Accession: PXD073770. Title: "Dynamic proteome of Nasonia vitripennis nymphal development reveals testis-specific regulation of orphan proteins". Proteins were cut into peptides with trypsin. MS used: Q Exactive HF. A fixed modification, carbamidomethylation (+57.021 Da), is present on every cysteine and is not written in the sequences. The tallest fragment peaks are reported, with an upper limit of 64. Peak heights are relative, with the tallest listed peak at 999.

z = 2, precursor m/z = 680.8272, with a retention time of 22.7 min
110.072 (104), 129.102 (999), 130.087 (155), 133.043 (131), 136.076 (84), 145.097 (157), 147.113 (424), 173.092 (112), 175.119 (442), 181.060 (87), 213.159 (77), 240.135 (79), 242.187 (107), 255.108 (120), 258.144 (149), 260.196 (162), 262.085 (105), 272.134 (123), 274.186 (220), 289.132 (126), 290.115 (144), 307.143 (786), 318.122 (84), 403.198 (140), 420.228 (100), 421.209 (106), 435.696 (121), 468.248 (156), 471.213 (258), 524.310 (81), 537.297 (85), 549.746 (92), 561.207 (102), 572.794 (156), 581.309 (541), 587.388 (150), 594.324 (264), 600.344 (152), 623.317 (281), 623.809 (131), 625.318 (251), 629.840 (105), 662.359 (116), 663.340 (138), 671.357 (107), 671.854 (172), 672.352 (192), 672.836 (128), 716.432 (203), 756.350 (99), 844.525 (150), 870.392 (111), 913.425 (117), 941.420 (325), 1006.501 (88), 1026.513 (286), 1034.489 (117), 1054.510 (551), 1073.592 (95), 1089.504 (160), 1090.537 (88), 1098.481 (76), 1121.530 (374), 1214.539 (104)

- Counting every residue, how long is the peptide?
  It contains 12 residues.

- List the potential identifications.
  DRPACGVNAICK
Confidence: 0.99

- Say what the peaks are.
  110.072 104 none
129.102 999 y1-H2O
130.087 155 y1-NH3
133.043 131 C(cam) immonium
136.076 84 none
145.097 157 none
147.113 424 y1
173.092 112 none
175.119 442 none
181.060 87 none
213.159 77 none
240.135 79 none
242.187 107 none
255.108 120 b2-NH3
258.144 149 none
260.196 162 none
262.085 105 none
272.134 123 b2
274.186 220 none
289.132 126 y2-H2O
290.115 144 y2-NH3
307.143 786 y2
318.122 84 none
403.198 140 y3-NH3
420.228 100 y3
421.209 106 none
435.696 121 b8++
468.248 156 none
471.213 258 b9++
524.310 81 none
537.297 85 none
549.746 92 none
561.207 102 none
572.794 156 none
581.309 541 none
587.388 150 none
594.324 264 none
600.344 152 none
623.317 281 y11++
623.809 131 none
625.318 251 none
629.840 105 none
662.359 116 none
663.340 138 none
671.357 107 none
671.854 172 none
672.352 192 none
672.836 128 none
716.432 203 none
756.350 99 b7
844.525 150 none
870.392 111 b8
913.425 117 a9
941.420 325 b9
1006.501 88 none
1026.513 286 a10
1034.489 117 none
1054.510 551 b10
1073.592 95 none
1089.504 160 y10
1090.537 88 none
1098.481 76 none
1121.530 374 none
1214.539 104 b11

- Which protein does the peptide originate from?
  Dumpy (A0A7M7QVF9), residues 442 to 453.

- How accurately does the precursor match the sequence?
  From the calculated m/z, 680.8266, an error of +0.8 ppm follows.